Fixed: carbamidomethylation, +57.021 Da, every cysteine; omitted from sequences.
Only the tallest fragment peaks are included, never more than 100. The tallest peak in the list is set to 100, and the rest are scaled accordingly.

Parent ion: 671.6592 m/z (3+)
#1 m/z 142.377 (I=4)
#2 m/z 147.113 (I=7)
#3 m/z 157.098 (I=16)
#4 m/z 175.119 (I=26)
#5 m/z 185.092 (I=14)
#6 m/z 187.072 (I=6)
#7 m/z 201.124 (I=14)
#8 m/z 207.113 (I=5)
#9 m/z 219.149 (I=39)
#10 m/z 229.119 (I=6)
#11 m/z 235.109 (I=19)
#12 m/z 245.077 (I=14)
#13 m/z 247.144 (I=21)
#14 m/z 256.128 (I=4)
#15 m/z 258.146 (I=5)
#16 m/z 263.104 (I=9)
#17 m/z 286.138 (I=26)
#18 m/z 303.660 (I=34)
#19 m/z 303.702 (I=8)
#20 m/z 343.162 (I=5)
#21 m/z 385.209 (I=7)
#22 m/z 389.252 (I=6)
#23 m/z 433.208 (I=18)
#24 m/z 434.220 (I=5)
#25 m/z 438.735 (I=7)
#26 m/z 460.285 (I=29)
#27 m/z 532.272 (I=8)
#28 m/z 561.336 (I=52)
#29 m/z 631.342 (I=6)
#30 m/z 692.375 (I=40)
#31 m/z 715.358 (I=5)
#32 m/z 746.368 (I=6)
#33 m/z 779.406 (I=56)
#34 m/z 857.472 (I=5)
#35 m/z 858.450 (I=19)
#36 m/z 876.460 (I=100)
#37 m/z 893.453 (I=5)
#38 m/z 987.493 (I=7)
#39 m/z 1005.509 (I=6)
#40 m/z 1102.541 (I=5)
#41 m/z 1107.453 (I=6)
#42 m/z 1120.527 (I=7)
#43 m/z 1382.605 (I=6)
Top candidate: FVGEVVDFDEPSMTATIR
ID confidence: 0.99
Bonds covered: 14 of 17; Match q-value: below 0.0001; Measured neutral mass: 2011.956 Da
Fragment ions: 157.098 -> int. VG, 175.119 -> y1, 185.092 -> int. PS, 187.072 -> int. GE, 201.124 -> int. EV-CO, 219.149 -> a2, 229.119 -> int. EV, 235.109 -> int. DF-CO, 245.077 -> int. DE, 247.144 -> b2, 263.104 -> int. DF, 286.138 -> int. VGE, 385.209 -> int. VGEV, 389.252 -> y3, 433.208 -> b4, 438.735 -> y8++, 460.285 -> y4, 532.272 -> b5, 561.336 -> y5, 631.342 -> b6, 692.375 -> y6, 746.368 -> b7, 779.406 -> y7, 858.450 -> y8-H2O, 876.460 -> y8, 893.453 -> b8, 987.493 -> y9-H2O, 1005.509 -> y9, 1102.541 -> y10-H2O, 1120.527 -> y10, 1382.605 -> y12

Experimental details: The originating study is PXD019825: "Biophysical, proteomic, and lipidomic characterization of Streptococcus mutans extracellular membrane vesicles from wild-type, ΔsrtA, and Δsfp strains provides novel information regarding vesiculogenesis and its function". Sample origin: Streptococcus mutans serotype C. Sample conditions: material: cytoplasmic membrane; medium: Terleckyj defined medium; genotype: wild type. The protein sample was treated with trypsin for digestion. Tandem mass spectra were obtained on Q Exactive HF.